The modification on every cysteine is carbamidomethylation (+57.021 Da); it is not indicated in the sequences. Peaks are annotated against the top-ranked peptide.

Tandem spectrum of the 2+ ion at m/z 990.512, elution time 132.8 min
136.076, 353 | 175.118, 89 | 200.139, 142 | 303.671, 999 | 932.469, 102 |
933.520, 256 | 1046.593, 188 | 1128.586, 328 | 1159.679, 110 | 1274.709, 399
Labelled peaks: 933.520 is y9, 1046.593 is y10, 1159.679 is y11, 1274.709 is y12, 136.076 is immonium Y
Possible sequences:
#1 YGQEEVDLIDSSIASILK | tentative
Observed mass: 1979.009 Da

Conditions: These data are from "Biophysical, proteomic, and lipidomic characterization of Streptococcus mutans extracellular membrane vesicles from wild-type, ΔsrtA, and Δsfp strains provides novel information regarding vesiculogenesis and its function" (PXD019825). Species: Streptococcus mutans serotype C. Sample details: material: cytoplasmic membrane; medium: Terleckyj defined medium; genotype: wild type. Proteolysis was carried out with trypsin. Spectra from Q Exactive HF.